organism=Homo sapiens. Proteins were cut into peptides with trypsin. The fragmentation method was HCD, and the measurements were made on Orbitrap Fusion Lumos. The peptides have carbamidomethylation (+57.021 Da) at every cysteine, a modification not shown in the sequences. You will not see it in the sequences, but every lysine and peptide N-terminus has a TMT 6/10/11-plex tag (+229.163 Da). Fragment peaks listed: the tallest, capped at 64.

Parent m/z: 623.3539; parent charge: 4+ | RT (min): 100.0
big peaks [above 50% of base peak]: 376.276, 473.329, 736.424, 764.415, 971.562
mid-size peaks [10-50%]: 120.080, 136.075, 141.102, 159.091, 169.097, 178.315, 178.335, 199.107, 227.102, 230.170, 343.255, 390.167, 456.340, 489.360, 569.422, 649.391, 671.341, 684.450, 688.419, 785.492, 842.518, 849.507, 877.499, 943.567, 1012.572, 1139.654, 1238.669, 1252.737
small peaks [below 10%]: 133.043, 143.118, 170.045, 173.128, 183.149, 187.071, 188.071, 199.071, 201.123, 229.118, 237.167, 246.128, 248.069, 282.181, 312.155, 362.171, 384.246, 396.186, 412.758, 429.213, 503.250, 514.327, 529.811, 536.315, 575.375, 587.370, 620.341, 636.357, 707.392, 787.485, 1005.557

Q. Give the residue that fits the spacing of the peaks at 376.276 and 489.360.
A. Difference 113.084, in line with leucine or isoleucine (L/I) (residue mass 113.084).

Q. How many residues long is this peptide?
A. 18 residues long.

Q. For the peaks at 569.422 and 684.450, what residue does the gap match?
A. gap=115.028; residue=aspartate (D); residue mass=115.027

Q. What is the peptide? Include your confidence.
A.
1) ILIDTGEPAIPEYISCLK: 99%

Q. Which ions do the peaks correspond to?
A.
133.043: imm. C(cam)
136.075: imm. Y
141.102: PA-CO internal
169.097: PA internal
173.128: IS-CO internal
187.071: GE internal
199.107: EP-CO internal
201.123: IS internal
227.102: EP internal
229.118: ID internal
230.170: cleaved tag
248.069: SC internal
282.181: PAI internal
343.255: b1
376.276: y1
390.167: PEY internal
456.340: b2
489.360: y2
503.250: IPEY internal
569.422: b3
649.391: y3
671.341: PAIPEY internal
684.450: b4
736.424: y4
785.492: b5
842.518: b6
849.507: y5
943.567: a7
971.562: b7
1012.572: y6
1139.654: b9
1238.669: y8
1252.737: b10